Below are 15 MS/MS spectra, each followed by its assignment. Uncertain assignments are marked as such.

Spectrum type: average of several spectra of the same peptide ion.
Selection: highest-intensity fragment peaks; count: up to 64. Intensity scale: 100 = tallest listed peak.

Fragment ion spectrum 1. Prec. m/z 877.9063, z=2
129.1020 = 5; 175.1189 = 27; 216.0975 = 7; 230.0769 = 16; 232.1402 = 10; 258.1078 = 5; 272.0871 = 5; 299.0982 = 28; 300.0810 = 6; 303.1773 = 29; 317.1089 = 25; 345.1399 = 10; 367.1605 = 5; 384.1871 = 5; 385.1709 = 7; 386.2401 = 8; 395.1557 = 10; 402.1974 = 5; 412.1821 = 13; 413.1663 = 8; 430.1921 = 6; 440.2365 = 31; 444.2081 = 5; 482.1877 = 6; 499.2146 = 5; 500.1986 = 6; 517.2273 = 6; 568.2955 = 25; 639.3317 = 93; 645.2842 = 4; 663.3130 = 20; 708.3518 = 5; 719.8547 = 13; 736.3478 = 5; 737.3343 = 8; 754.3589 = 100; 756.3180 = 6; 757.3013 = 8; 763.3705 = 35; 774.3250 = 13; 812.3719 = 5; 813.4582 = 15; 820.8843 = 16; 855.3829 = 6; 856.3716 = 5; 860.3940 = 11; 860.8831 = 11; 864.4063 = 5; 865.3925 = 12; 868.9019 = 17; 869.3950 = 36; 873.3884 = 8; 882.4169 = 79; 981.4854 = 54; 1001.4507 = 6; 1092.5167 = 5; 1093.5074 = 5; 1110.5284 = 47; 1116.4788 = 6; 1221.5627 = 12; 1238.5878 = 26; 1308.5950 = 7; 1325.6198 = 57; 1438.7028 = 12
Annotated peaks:
175.1189,y1
303.1773,y2
440.2365,y3
568.2955,y4
639.3317,y5
754.3589,y6
882.4169,y7
981.4854,y8
1110.5284,y9
1238.5878,y10
1325.6198,y11
663.3130,y11^2
1438.7028,y12
719.8547,y12^2
763.3705,y13^2
820.8843,y14^2
230.0769,b2
317.1089,b3
430.1921,b4
517.2273,b5
645.2842,b6
774.3250,b7
873.3884,b8
1001.4507,b9
1116.4788,b10
737.3343,y6-17
865.3925,y7-17
1092.5167,y9-18
1093.5074,y9-17
1221.5627,y10-17
1308.5950,y11-17
812.3719,y14-17^2
299.0982,b3-18
300.0810,b3-17
412.1821,b4-18
413.1663,b4-17
499.2146,b5-18
500.1986,b5-17
756.3180,b7-18
757.3013,b7-17
855.3829,b8-18
856.3716,b8-17
402.1974,a4
868.9019,p-18^2
869.3950,p-17^2
216.0975,internal-SQ
258.1078,internal-QE
345.1399,internal-SQE
444.2081,internal-SQEV
Sequences that fit:
1) NN(+0.98)SLSQEVQN(+0.98)AQHQR: high
2) N(+0.98)NSLSQEVQN(+0.98)AQHQR: very low
Source protein: Cell division protein ZapB (zapB, P0AF36)

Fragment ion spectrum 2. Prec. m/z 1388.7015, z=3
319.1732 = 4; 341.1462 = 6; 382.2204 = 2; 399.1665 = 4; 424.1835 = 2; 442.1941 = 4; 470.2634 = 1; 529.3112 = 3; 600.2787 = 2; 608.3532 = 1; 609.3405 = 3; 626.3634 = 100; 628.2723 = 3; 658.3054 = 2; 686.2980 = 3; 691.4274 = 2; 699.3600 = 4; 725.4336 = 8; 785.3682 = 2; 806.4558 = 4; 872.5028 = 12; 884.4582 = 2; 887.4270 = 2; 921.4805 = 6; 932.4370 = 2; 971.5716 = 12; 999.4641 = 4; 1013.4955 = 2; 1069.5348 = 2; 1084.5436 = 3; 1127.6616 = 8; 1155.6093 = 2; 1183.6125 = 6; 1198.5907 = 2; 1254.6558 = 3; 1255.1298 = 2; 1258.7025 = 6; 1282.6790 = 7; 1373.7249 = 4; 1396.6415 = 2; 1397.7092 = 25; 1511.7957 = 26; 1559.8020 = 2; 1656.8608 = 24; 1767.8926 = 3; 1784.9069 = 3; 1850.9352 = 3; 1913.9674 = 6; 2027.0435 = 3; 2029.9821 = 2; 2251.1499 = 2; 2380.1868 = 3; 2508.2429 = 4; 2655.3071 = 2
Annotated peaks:
319.1732,y3
529.3112,y5
626.3634,y6
725.4336,y7
872.5028,y8
971.5716,y9
1127.6616,y11
1258.7025,y12
1373.7249,y13
1559.8020,y14
1656.8608,y15
1784.9069,y16
1913.9674,y17
2027.0435,y18
382.2204,b4
691.4274,b7
806.4558,b8
921.4805,b9
1084.5436,b10
1183.6125,b11
1282.6790,b12
1397.7092,b13
699.3600,b13^2
1850.9352,b17
1069.5348,b19^2
2251.1499,b20
2380.1868,b21
2508.2429,b22
608.3532,y6-18
609.3405,y6-17
1767.8926,y16-17
884.4582,y16-17^2
1155.6093,a11
341.1462,internal-PQD
399.1665,internal-PWD
442.1941,internal-PQDT
628.2723,internal-PQDTW
686.2980,internal-PWDMGV
Sequences that fit:
1) PAGRPLVDDYVVDIPQDTWIEQPWDMGVVFVPPISGR: very high
Source protein: Xanthine-guanine phosphoribosyltransferase (gpt, P0A9M5)

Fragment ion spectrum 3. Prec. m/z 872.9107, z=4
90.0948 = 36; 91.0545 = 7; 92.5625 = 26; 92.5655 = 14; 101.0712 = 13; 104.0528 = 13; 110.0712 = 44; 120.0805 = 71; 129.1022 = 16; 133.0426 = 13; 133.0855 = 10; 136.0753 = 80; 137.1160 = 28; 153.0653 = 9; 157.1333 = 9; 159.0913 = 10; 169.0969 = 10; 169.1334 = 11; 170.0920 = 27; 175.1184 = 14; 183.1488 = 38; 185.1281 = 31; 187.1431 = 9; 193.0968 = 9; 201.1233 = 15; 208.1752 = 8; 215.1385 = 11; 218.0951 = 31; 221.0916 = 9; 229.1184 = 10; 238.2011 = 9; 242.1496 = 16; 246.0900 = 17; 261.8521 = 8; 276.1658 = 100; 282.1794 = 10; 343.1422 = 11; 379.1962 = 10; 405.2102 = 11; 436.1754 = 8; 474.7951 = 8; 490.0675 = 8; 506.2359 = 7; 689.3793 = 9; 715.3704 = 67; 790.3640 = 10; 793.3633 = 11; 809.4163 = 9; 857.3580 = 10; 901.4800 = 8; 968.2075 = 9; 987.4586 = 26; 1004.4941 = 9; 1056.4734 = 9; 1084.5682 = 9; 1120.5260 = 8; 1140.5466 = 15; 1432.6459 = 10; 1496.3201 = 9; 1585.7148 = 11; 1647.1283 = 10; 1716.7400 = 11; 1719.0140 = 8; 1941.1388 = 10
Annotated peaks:
175.1184,y1
276.1658,y2
715.3704,y6
1140.5466,y10
1585.7148,y14
793.3633,y14^2
246.0900,b2
343.1422,b3
1120.5260,y21-17^2
218.0951,a2
242.1496,internal-VAA
104.0528,Imm-M
110.0712,Imm-H
133.0426,Imm-C(cam)
Sequences that fit:
1) NMPIGSGLGSSAC(+57.02)SVVAALMAMNEHCGKPLNDTR: low

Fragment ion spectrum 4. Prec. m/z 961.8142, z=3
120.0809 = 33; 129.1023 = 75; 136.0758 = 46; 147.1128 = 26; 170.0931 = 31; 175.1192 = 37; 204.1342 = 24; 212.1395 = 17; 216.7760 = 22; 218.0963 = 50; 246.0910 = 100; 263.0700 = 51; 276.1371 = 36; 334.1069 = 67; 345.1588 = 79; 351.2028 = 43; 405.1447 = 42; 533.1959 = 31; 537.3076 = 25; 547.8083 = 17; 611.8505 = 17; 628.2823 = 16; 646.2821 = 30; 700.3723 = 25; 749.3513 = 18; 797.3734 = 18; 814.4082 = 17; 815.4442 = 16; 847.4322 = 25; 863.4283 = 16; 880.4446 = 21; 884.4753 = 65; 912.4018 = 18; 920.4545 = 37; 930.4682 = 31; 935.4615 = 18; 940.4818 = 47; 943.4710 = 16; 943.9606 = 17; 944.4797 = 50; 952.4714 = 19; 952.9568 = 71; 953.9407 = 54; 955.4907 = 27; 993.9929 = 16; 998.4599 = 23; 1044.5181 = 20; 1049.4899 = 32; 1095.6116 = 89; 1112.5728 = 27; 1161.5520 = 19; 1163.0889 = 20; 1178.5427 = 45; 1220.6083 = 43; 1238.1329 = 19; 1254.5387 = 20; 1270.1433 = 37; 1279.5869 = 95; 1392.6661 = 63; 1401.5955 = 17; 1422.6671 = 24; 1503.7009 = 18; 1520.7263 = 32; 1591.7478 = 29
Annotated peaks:
175.1192,y1
884.4753,y7
547.8083,y9^2
611.8505,y10^2
815.4442,y13^2
1112.5728,y18^2
1163.0889,y19^2
1220.6083,y20^2
1270.1433,y21^2
246.0910,b2
345.1588,b3
797.3734,b7
912.4018,b8
1254.5387,b11
1401.5955,b12
1238.1329,y21-64^2
749.3513,b13-17^2
218.0963,a2
940.4818,p-64^3
120.0809,Imm-F
Sequences that fit:
1) NMVVDTHDINDFIM(+15.99)KPLPNHLFTR: very high

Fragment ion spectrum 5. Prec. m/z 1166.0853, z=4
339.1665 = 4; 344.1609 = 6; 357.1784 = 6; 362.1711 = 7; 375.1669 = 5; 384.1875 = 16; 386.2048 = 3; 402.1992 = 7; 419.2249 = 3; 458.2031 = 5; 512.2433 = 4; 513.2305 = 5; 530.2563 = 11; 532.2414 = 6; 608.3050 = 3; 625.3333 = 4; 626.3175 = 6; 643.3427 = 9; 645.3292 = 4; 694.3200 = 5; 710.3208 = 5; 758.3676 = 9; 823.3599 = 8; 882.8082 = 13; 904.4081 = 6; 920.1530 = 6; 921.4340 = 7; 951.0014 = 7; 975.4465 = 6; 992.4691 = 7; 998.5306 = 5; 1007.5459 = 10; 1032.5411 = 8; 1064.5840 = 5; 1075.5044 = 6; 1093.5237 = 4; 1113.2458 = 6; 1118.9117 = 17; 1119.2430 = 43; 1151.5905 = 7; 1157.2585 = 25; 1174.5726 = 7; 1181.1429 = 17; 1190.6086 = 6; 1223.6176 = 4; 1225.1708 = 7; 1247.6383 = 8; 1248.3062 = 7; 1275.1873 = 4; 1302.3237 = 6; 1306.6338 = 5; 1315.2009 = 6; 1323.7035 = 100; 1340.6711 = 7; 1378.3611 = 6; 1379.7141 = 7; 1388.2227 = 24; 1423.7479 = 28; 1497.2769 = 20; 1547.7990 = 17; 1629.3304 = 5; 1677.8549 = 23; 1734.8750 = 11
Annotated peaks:
951.0014,y18^2
1007.5459,y19^2
1181.1429,y22^2
1275.1873,y24^2
1323.7035,y25^2
882.8082,y25^3
1388.2227,y26^2
1423.7479,y27^2
1497.2769,y28^2
998.5306,y28^3
1547.7990,y29^2
1629.3304,y30^2
1677.8549,y31^2
1118.9117,y31^3
1157.2585,y32^3
1247.6383,y35^3
402.1992,b4
530.2563,b5
643.3427,b6
758.3676,b7
921.4340,b8
992.4691,b9
1093.5237,b10
1315.2009,y25-17^2
1379.7141,y26-17^2
384.1875,b4-18
512.2433,b5-18
513.2305,b5-17
625.3333,b6-18
626.3175,b6-17
904.4081,b8-17
975.4465,b9-17
1075.5044,b10-18
1174.5726,b11-18
344.1609,internal-PYT-18
357.1784,internal-QLD
362.1711,internal-PYT
1119.2430,y31^3 isotope
Sequences that fit:
1) NSSLQLDYATVN(+0.98)PYTFAEPTSPHIISAQEGRPIESLVMSAGLR: high
Source protein: ATP-dependent dethiobiotin synthetase BioD 1 (bioD1, P13000)

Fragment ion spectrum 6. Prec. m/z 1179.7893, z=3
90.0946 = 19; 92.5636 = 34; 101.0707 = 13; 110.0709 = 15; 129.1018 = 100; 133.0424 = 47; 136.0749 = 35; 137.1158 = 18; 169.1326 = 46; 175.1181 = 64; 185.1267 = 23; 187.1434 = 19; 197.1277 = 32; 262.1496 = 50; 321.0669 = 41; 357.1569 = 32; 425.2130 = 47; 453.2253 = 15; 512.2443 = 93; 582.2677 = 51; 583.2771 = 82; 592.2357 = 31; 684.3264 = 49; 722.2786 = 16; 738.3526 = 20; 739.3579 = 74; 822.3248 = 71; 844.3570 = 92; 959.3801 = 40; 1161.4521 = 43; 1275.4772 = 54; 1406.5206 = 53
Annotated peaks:
175.1181,y1
262.1496,y2
425.2130,y3
512.2443,y4
583.2771,y5
684.3264,y6
844.3570,y7
959.3801,y8
1275.4772,y11
1406.5206,y12
169.1326,internal-PV-28
197.1277,internal-PV
133.0424,Imm-C(cam)
136.0749,Imm-Y
Sequences that fit:
1) MSKC(+57.02)SADETPVCCCMDVGTIMDNSDC(+57.02)TASYSR: high
Source protein: UPF0381 protein YfcZ (yfcZ, P0AD33)

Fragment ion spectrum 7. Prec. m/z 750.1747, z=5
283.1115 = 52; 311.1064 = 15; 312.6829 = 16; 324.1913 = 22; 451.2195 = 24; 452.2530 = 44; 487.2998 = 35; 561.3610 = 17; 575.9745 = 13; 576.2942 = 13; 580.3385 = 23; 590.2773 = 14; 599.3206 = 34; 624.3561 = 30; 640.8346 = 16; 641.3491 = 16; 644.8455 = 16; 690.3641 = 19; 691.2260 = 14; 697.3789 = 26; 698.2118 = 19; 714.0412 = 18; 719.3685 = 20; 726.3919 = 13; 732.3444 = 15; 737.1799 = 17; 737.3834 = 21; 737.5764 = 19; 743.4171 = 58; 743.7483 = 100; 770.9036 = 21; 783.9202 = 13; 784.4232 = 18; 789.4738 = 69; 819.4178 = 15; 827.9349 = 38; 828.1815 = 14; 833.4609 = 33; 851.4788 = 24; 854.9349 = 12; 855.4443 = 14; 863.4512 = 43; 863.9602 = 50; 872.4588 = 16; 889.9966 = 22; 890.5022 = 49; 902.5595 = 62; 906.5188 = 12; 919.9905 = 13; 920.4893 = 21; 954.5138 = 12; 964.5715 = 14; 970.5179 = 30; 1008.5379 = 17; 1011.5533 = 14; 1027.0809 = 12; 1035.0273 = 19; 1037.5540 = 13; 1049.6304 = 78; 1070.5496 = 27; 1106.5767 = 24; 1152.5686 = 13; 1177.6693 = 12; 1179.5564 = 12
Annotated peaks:
487.2998,y4
624.3561,y5
312.6829,y5^2
851.4788,y7
1037.5540,y9
1152.5686,y10
640.8346,y11^2
697.3789,y12^2
770.9036,y13^2
827.9349,y14^2
863.4512,y15^2
575.9745,y15^3
919.9905,y16^2
970.5179,y17^2
1035.0273,y18^2
690.3641,y18^3
1070.5496,y19^2
714.0412,y19^3
311.1064,b2
1179.5564,b9
590.2773,b9^2
819.4178,y14-17^2
854.9349,y15-17^2
872.4588,b7-64
283.1115,a2
737.3834,p-64^5
737.5764,p-64^5 isotope
855.4443,y15-17^2 isotope
863.9602,y15^2 isotope
920.4893,y16^2 isotope
Sequences that fit:
1) M(+15.99)YQDLIRNELN(+0.98)EAAETLANFLKDDANIHAIQR: high
Source protein: Phosphoheptose isomerase (gmhA, P63224)

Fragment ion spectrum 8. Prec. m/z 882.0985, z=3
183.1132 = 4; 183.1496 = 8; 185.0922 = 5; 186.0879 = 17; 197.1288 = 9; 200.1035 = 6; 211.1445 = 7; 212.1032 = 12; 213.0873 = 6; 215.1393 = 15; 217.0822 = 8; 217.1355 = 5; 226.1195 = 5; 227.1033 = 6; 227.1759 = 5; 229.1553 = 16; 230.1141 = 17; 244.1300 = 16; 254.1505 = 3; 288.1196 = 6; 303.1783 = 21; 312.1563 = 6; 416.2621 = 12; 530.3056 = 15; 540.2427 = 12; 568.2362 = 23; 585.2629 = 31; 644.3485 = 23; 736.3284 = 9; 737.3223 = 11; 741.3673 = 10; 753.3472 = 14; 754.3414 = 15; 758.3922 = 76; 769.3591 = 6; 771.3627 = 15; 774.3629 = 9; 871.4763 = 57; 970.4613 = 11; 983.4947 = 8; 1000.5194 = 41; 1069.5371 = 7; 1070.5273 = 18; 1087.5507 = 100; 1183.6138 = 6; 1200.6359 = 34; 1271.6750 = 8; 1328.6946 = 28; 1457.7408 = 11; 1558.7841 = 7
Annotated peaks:
303.1783,y2
416.2621,y3
530.3056,y4
644.3485,y5
758.3922,y6
871.4763,y7
1000.5194,y8
1087.5507,y9
1200.6359,y10
1271.6750,y11
1328.6946,y12
1457.7408,y13
1558.7841,y14
186.0879,b2
741.3673,y6-17
983.4947,y8-17
1069.5371,y9-18
1070.5273,y9-17
1183.6138,y10-17
568.2362,b6-18
200.1035,internal-AQ
212.1032,internal-QT-18
217.0822,internal-SE
230.1141,internal-QT
288.1196,internal-TEG
Sequences that fit:
1) NAN(+0.98)DGISLAQTTEGALSEINNNLQR: moderate
2) N(+0.98)ANDGISLAQTTEGALSEINNNLQR: very low

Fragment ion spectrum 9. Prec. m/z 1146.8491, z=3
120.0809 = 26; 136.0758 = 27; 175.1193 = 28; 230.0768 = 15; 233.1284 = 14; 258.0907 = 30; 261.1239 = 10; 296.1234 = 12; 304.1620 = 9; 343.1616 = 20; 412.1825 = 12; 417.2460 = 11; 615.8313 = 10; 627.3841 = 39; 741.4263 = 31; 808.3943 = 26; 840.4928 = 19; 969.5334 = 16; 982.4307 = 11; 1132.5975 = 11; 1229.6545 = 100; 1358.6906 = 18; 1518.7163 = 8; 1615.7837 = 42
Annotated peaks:
175.1193,y1
304.1620,y2
417.2460,y3
627.3841,y5
741.4263,y6
840.4928,y7
969.5334,y8
1132.5975,y9
1229.6545,y10
1358.6906,y11
1518.7163,y12
1615.7837,y13
808.3943,y13^2
230.0768,b2
343.1616,b3
982.4307,b9
412.1825,b4-18
233.1284,internal-PY-28
258.0907,internal-PC(+57.02)
261.1239,internal-PY
120.0809,Imm-F
136.0758,Imm-Y
Sequences that fit:
1) NDLSYAGNFLN(+0.98)MM(+15.99)FSTPC(+57.02)EPYEVNPILER: low
2) NDLSYAGNFLN(+0.98)M(+15.99)MFSTPC(+57.02)EPYEVNPILER: low
Source protein: Citrate synthase (gltA, P0ABH7)

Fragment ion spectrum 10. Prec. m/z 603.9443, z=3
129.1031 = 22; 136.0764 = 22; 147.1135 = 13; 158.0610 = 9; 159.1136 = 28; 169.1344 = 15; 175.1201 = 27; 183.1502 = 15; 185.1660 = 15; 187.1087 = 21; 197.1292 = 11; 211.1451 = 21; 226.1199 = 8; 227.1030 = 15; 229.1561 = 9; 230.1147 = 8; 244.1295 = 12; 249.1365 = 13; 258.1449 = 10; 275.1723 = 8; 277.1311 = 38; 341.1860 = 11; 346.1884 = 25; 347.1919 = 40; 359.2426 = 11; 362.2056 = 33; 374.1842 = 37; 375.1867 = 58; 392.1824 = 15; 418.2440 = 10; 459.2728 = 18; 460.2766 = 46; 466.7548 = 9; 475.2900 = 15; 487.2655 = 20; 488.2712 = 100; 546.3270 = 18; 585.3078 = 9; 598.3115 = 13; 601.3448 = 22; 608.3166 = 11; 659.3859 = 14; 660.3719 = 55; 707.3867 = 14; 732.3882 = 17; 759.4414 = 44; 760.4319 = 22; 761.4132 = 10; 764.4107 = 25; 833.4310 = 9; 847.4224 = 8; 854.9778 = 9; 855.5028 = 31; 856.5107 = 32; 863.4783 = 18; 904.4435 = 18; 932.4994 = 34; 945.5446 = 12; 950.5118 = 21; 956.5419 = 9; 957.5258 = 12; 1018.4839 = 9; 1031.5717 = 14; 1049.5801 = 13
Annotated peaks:
175.1201,y1
359.2426,y3
601.3448,y5
732.3882,y6
847.4224,y7
904.4435,y8
1018.4839,y9
136.0764,Imm-Y
Sequences that fit:
1) N(+0.98)GYNSAALNGDMNQALR: moderate
2) NGYN(+0.98)SAALNGDMNQALR: very low
Source protein: ATP-dependent RNA helicase DeaD (deaD, P0A9P6)

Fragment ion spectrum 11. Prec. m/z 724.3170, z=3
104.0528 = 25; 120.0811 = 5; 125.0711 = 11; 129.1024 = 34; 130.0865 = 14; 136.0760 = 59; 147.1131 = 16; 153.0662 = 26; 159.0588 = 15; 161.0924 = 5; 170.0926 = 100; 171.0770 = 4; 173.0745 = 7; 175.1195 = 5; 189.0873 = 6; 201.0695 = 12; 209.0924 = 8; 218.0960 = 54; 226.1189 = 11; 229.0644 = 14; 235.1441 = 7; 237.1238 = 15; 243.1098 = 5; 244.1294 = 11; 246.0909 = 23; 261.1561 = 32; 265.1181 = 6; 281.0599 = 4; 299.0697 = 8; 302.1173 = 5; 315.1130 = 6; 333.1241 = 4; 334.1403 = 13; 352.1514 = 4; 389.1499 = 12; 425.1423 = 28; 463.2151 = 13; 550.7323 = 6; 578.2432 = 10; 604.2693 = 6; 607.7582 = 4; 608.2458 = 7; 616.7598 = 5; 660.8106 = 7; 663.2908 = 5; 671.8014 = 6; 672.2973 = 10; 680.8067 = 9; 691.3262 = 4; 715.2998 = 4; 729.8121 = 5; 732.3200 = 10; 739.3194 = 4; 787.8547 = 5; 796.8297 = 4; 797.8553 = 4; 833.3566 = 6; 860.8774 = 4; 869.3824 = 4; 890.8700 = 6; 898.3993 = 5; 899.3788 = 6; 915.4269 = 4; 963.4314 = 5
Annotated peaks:
147.1131,y1
261.1561,y2
463.2151,y4
680.8067,y11^2
787.8547,y13^2
963.4314,y16^2
246.0909,b2
333.1241,b3
129.1024,y1-18
130.0865,y1-17
244.1294,y2-17
671.8014,y11-18^2
672.2973,y11-17^2
729.8121,y12-17^2
860.8774,y14-17^2
229.0644,b2-17
315.1130,b3-18
218.0960,a2
161.0924,internal-ST-28
171.0770,internal-ST-18
189.0873,internal-ST
237.1238,internal-TY-28
243.1098,internal-NQ
265.1181,internal-TY
334.1403,internal-STY-18
352.1514,internal-STY
104.0528,Imm-M
136.0760,Imm-Y
Sequences that fit:
1) NMSTYVDYIINQIDSDNK with a potassium ion in place of a proton (+37.956 Da) (unlocalised): high
Source protein: Outer membrane porin F (ompF, P02931)

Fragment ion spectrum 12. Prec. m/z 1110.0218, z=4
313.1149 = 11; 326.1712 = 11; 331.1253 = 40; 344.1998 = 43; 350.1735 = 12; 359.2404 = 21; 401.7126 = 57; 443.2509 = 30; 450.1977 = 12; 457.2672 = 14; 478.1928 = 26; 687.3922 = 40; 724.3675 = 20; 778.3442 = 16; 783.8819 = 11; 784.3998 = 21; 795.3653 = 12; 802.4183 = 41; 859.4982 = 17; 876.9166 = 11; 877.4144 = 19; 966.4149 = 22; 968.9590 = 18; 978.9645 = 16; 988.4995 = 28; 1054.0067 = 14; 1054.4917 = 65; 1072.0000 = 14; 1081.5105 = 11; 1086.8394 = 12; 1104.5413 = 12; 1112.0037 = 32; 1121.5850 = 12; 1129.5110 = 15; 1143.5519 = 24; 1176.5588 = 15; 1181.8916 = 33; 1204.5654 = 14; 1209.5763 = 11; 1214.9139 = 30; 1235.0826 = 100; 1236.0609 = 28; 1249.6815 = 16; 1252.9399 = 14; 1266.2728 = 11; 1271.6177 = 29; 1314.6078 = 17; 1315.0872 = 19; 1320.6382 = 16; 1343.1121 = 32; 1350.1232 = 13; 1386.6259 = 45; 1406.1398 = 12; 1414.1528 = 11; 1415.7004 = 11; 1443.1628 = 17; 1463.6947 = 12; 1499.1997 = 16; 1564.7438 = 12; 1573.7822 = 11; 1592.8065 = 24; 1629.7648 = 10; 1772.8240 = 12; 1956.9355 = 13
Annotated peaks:
359.2404,y3
687.3922,y6
344.1998,y6^2
802.4183,y7
401.7126,y7^2
783.8819,y15^2
876.9166,y17^2
968.9590,y19^2
1054.4917,y21^2
1112.0037,y22^2
1204.5654,y24^2
1350.1232,y26^2
1414.1528,y27^2
1463.6947,y28^2
1499.1997,y29^2
1629.7648,y31^2
1086.8394,y31^3
1143.5519,y33^3
1181.8916,y34^3
1214.9139,y35^3
1271.6177,y37^3
1320.6382,y38^3
1081.5105,y41^4
331.1253,b3
478.1928,b4
795.3653,b7
784.3998,y7-18
313.1149,b3-18
778.3442,b7-17
877.4144,b8-17
450.1977,a4
Sequences that fit:
1) NTDFFGLVDGLNFAVQYQGKN(+0.98)GNPSGEGFTSGVTN(+0.98)N(+0.98)GRDALR: high
Source protein: Outer membrane porin C (ompC, P06996)

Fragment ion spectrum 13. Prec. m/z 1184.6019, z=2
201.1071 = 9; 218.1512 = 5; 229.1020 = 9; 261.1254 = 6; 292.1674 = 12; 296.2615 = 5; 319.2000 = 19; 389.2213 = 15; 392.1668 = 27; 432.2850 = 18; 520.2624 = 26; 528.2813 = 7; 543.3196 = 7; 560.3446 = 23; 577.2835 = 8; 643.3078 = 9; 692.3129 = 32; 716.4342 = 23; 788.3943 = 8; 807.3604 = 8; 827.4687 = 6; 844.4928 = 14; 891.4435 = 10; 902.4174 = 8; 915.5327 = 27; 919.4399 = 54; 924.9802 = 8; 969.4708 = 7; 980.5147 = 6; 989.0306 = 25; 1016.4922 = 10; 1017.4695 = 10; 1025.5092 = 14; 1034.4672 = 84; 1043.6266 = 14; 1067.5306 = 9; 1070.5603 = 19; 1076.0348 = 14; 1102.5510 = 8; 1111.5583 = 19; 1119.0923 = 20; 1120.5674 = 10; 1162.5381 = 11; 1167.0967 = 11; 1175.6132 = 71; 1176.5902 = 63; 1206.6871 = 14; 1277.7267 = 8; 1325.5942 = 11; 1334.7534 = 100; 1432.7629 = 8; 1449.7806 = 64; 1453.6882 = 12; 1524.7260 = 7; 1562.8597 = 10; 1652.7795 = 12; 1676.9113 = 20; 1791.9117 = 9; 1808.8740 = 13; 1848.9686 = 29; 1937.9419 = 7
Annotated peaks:
218.1512,y2
319.2000,y3
432.2850,y4
560.3446,y5
716.4342,y7
844.4928,y8
915.5327,y9
1043.6266,y10
1206.6871,y11
1277.7267,y12
1334.7534,y13
1449.7806,y14
1562.8597,y15
1676.9113,y16
1848.9686,y18
924.9802,y18^2
989.0306,y19^2
1070.5603,y20^2
1119.0923,y21^2
229.1020,b2
392.1668,b3
520.2624,b4
577.2835,b5
692.3129,b6
919.4399,b8
1034.4672,b9
1162.5381,b11
1325.5942,b12
1453.6882,b13
1524.7260,b14
1652.7795,b15
1808.8740,b17
1025.5092,b19^2
1076.0348,b20^2
1111.5583,b21^2
543.3196,y5-17
827.4687,y8-17
1432.7629,y14-17
980.5147,y19-17^2
902.4174,b8-17
1067.5306,b20-17^2
1102.5510,b21-18^2
201.1071,a2
891.4435,a8
1175.6132,p-18^2
261.1254,internal-PY
292.1674,internal-YK
389.2213,internal-PYK
Sequences that fit:
1) MPYKGDNIN(+0.98)GAYKAQGVQLTAK: very high

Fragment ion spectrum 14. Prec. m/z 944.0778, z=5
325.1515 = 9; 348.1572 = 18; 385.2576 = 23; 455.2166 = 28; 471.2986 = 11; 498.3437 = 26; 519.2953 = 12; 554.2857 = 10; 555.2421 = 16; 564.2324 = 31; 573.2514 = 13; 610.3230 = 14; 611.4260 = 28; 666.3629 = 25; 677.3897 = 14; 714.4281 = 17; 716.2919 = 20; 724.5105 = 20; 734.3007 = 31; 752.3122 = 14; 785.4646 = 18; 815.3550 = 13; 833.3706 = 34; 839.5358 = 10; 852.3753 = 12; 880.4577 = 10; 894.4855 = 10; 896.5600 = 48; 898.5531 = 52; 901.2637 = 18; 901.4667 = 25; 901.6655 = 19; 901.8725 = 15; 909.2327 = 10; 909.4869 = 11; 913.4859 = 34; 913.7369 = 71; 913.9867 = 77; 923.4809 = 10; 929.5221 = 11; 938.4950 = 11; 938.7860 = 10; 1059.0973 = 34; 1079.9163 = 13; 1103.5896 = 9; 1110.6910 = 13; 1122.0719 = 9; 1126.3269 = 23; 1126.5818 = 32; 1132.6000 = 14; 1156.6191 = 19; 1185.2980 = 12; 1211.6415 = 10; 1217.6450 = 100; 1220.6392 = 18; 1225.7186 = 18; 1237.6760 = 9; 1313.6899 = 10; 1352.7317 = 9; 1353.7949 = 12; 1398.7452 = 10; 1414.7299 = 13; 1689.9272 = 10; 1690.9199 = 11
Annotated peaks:
385.2576,y3
498.3437,y4
611.4260,y5
724.5105,y6
839.5358,y7
896.5600,y8
1110.6910,y10
1225.7186,y11
929.5221,y16^2
894.4855,y23^3
1398.7452,y24^2
1156.6191,y31^3
1313.6899,y36^3
1414.7299,y39^3
901.2637,y41^5
348.1572,internal-PYS
564.2324,internal-PYSTD
901.4667,y41^5 isotope
901.6655,y41^5 2nd isotope
901.8725,y41^5 3rd isotope
Sequences that fit:
1) N(+0.98)VPYSTDSTVPSASASELIDHALQMN(+0.98)KFEVEKDTIGDIIILPR: high
Source protein: Glycerol-3-phosphate acyltransferase (plsB, P0A7A7)

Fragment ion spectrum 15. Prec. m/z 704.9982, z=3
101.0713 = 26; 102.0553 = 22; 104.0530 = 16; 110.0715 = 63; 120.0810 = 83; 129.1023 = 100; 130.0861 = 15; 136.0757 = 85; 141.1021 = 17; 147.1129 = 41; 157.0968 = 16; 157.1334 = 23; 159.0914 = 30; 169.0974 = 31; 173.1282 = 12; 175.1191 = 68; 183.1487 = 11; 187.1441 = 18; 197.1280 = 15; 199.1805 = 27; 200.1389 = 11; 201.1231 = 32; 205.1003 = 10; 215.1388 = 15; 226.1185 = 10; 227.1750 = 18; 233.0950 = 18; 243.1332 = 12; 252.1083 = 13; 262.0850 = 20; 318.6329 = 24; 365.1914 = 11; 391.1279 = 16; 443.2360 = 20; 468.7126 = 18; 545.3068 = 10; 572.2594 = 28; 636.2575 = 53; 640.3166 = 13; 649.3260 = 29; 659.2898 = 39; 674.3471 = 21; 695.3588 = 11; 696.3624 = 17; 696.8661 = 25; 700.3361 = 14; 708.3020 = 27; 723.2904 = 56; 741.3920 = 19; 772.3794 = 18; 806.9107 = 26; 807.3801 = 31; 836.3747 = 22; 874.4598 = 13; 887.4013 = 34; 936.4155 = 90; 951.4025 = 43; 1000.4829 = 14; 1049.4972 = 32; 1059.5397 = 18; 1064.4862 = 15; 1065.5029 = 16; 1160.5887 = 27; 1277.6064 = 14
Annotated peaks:
175.1191,y1
636.2575,y5
318.6329,y5^2
723.2904,y6
836.3747,y7
951.4025,y8
1064.4862,y9
252.1083,b2
365.1914,b3
708.3020,b7
807.3801,b8
936.4155,b9
468.7126,b9^2
1049.4972,b10
1277.6064,b12
572.2594,y5-64
659.2898,y6-64
772.3794,y7-64
887.4013,y8-64
1000.4829,y9-64
102.0553,Imm-E
104.0530,Imm-M
110.0715,Imm-H
1065.5029,y9 isotope
Sequences that fit:
1) NHLN(+0.98)GNGVEIIDISPM(+15.99)GC(+57.02)R: low
2) NHLNGN(+0.98)GVEIIDISPM(+15.99)GC(+57.02)R: low
Source protein: S-ribosylhomocysteine lyase (luxS, P45578)

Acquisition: The sample was sourced from Escherichia coli. MS/MS fragmentation: HCD.